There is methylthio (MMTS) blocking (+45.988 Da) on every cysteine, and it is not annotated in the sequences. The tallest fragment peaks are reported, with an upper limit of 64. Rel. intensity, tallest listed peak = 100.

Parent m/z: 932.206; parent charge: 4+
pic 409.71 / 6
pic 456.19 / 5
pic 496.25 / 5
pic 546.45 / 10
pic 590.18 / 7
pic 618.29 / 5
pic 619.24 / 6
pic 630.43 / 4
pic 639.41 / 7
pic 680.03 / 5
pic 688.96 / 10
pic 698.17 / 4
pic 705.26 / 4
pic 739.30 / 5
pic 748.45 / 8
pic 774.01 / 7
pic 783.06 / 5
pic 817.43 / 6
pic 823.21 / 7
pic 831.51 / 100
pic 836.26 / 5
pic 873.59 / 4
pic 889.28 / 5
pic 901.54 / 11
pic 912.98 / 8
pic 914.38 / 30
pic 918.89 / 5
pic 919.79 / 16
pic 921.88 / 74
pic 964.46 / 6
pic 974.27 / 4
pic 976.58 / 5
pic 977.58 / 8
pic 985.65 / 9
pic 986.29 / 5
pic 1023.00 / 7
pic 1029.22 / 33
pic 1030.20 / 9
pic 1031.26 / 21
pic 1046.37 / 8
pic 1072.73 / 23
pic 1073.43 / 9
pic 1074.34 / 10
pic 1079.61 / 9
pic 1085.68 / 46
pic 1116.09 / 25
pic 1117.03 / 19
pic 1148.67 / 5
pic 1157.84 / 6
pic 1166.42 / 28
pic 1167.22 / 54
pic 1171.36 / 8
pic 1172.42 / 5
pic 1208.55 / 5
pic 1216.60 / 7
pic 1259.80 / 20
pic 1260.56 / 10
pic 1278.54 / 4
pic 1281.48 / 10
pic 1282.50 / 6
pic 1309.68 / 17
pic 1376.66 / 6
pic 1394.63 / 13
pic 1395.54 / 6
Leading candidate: QSSGLYSLSSVVSVTSSSQPVTCNVAHPATN(+0.98)TKVDK
Est. probability: 0.65
Other contenders: QSSGLYSLSSVVSVTSSSQPVTCN(+0.98)VAHPATNTKVDK (confidence 0.15); another sequence or form (confidence 0.20)
These differ only in where the modification sits.
Neutral mass: 3724.795 Da
Peak assignments for the leading candidate:
- b5-NH3, 456.19
- b6-H2O, 618.29
- b6-NH3, 619.24
- b15++, 748.45
- b8, 836.26
- y17++, 921.88
- y18++, 985.65
- y19++, 1029.22
- y20++, 1072.73
- y31+++, 1085.68
- y21++, 1116.09
- y22++ or b23++, 1166.42
- y34+++, 1171.36
- b12, 1208.55
- y24++, 1259.80
- b13-NH3, 1278.54
- y12, 1281.48
- y12 isotope, 1282.50
- b14, 1394.63
- b14 isotope, 1395.54

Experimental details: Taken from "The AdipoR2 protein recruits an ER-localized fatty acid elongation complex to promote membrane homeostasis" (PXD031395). Organisms in this study: Caenorhabditis elegans and Homo sapiens. Experimental condition: material: whole worms; extract: anti-HA immunoprecipitate; method: Orbitrap Fusion, CID ion trap. Digestion of the proteins employed trypsin. Fragment ions were generated by CID. Fragment m/z values are accurate only to about 0.5.